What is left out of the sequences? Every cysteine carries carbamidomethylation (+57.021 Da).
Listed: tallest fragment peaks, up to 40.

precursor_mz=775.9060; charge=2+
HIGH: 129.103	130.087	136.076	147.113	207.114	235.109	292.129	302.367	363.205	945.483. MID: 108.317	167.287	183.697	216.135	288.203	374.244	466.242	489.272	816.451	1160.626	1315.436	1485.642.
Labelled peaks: 129.10 y1-H2O | 130.09 y1-NH3 | 136.08 imm(Y) | 147.11 y1 | 207.11 a2 | 216.14 internal SK | 235.11 b2 | 292.13 b3 | 374.24 y3 | 489.27 y4 | 816.45 y7 | 945.48 y8 | 1160.63 y10
Suggested sequence: AYGVSKEDLVDNLK
Confidence: 0.99
Could also be: none
Calculated monoisotopic mass: 1549.7988 Da
Precursor mass error: -0.9 ppm
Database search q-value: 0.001
Measured neutral mass: 1549.797 Da
Stretches of unproven order: A1-Y2, S5-K6, D8-V10, N12-L13

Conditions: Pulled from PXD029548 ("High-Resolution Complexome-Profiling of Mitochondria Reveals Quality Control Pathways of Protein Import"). The specimen is from Saccharomyces cerevisiae. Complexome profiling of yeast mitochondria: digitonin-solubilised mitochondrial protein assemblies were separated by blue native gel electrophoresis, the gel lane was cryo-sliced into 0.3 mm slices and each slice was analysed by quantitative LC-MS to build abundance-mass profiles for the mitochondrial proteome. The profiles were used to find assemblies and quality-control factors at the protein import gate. Sample details: material: isolated mitochondria; extract: digitonin-solubilised protein complexes, blue native gel slice; fraction: gel slice 113. enzyme=trypsin. The instrument in this experiment was Orbitrap Exploris 480.